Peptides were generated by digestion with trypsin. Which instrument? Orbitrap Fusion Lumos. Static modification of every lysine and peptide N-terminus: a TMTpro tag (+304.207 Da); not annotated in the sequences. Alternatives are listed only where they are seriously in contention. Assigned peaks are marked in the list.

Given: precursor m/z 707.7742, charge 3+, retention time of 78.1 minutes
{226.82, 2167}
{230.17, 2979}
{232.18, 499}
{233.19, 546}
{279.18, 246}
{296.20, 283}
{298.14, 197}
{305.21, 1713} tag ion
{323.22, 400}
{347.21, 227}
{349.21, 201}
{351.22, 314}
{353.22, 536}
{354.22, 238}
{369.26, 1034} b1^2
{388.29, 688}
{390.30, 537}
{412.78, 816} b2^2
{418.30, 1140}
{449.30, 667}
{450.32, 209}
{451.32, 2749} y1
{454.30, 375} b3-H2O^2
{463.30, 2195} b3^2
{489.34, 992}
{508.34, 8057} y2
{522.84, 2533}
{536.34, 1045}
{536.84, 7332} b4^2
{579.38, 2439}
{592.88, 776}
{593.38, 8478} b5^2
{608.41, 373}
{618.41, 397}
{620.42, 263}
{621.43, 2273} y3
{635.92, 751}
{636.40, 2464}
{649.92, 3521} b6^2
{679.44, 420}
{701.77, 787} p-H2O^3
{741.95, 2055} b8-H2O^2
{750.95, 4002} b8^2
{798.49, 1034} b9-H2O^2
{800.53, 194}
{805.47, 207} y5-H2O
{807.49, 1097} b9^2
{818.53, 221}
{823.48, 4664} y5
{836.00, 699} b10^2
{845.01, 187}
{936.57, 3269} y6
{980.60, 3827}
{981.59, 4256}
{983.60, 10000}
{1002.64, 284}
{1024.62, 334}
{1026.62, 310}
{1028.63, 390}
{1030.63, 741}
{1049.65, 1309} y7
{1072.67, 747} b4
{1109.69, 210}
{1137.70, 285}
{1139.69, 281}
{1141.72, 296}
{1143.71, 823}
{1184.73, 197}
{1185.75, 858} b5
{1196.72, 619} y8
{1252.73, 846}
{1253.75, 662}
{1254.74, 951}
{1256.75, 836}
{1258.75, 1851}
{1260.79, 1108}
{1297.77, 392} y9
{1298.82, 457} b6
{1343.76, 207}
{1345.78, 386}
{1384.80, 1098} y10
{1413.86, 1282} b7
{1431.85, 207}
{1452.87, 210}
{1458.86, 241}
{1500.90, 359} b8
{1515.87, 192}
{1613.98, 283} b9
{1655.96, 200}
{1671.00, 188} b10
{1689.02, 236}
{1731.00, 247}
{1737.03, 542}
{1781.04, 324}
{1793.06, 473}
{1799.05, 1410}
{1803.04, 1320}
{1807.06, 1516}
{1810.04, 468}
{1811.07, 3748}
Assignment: KSTFLLDSLGK, 99%
PTMs: only the fixed ones
Calculated mass: 2120.3027 Da
Error: -0.9 ppm
Bonds covered: 10 of 10
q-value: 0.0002
Measured neutral mass: 2120.301 Da